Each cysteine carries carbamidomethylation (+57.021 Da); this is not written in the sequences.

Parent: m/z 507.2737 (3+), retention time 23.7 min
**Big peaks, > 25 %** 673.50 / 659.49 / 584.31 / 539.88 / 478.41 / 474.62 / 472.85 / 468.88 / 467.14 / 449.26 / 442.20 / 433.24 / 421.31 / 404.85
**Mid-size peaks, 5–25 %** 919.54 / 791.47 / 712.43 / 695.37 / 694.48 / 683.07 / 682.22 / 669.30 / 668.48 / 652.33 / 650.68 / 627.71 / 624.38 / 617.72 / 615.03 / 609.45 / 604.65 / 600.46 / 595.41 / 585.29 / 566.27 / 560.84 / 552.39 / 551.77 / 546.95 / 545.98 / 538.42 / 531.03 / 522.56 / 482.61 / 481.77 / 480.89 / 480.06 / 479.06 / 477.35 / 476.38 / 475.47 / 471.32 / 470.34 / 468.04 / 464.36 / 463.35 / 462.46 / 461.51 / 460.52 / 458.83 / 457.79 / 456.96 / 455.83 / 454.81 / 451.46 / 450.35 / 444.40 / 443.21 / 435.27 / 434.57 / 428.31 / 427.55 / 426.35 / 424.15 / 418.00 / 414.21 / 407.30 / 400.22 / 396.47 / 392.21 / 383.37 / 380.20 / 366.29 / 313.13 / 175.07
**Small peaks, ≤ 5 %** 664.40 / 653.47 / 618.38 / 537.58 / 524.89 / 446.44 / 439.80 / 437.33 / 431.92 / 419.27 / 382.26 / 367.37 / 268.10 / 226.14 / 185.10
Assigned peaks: 175.07: y1 +R, 400.22: y3 +PQ, 584.31: y5 +PS, 712.43: y6 +Q, 539.88: y9^2 +PLR, 604.65: y10^2 +E, 668.48: y11^2 +Q, 185.10: b1 +(+27.99)-R, 313.13: b2 +Q, 442.20: b3 +E, 652.33: b5 +PL, 404.85: b6^2 +R, 468.88: b7^2 +Q, 560.84: b9^2 +PS, 609.45: b10^2 +P, 673.50: b11^2 +Q, 449.26: b11^3, 566.27: y5-H2O, 424.15: b3-H2O, 414.21: a3, 624.38: a5, 443.21: b3 isotope, 585.29: y5 isotope, 653.47: b5 isotope
Likeliest peptide: (+27.99)-RQEPLRQPSPQR, probability 80%
Measured neutral mass: 1518.799 Da

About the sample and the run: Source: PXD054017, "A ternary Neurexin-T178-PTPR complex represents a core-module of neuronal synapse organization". Species in the dataset: Mus musculus and Rattus norvegicus. Conditions of this sample: material: brain membrane fraction; treatment: affinity purification with anti-NLGN3; method: Orbitrap Elite, CID top10. Digestion was done with trypsin. Frag. method: CID. The fragment scans are low resolution (about ±0.5 m/z).